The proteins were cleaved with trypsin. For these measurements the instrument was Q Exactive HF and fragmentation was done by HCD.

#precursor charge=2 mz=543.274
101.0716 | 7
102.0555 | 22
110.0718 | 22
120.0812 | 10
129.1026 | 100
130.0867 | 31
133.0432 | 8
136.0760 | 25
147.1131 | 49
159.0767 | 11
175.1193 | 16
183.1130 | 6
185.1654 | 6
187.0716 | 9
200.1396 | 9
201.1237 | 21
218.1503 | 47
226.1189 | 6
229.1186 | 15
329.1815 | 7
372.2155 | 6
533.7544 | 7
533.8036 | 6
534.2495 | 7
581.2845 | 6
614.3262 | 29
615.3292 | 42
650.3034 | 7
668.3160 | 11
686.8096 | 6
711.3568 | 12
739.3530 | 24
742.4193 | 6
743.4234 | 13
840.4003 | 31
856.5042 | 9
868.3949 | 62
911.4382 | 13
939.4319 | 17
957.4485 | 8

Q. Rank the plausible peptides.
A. RGYGFSAEAK
Estimated confidence: confident

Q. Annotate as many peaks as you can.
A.
m/z 102.0555: imm. E
m/z 120.0812: imm. F
m/z 129.1026: y1-18
m/z 130.0867: y1-17
m/z 136.0760: imm. Y
m/z 147.1131: y1
m/z 159.0767: int. SA
m/z 200.1396: y2-18
m/z 201.1237: y2-17
m/z 218.1503: y2
m/z 329.1815: y3-18
m/z 581.2845: b5
m/z 650.3034: b6-18
m/z 668.3160: b6
m/z 711.3568: a7
m/z 739.3530: b7
m/z 840.4003: a8
m/z 868.3949: b8
m/z 911.4382: a9
m/z 939.4319: b9